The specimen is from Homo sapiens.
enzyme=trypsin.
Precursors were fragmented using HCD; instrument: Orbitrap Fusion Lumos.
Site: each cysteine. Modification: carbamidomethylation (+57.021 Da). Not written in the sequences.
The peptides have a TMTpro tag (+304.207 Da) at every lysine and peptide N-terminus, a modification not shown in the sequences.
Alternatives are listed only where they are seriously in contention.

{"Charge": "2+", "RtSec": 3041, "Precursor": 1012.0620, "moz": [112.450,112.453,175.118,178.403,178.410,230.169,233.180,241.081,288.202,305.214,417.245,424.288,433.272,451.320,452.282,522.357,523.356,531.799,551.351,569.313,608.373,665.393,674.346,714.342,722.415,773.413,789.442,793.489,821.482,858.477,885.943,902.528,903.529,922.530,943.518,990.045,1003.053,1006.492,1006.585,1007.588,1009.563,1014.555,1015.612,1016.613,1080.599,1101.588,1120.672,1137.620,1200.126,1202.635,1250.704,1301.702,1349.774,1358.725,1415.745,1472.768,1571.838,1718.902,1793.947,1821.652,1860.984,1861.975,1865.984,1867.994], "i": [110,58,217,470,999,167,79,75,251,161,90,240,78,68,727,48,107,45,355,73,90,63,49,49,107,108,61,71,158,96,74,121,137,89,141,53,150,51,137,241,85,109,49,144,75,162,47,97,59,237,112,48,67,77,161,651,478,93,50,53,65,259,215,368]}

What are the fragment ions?
y1 175.118; y2 288.202; intact tag 305.214; y3 417.245; a1 424.288; b1 452.282; a2 523.356; b2 551.351; b3 608.373; b4 665.393; y5 674.346; b5 722.415; y6 773.413; a6 793.489; b6 821.482; b7 922.530; y8 943.518; p-18^2+ 1003.053; b8 1009.563; y9 1014.555; b9 1080.599; y10 1101.588; b10 1137.620; y11 1202.635; b11 1250.704; y12 1301.702; b12 1349.774; y13 1358.725; y14 1415.745; y15 1472.768; y16 1571.838; b15-17 1718.902

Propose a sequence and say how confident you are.
FVGGGVTSAGLVQEEIR
Conf.: secure, 99%

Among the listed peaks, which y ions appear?
y1, y2, y3, y5, y6, y8, y9, y10, y11, y12, y13, y14, y15 and y16.

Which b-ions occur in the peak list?
b1, b2, b3, b4, b5, b6, b7, b8, b9, b10, b11 and b12.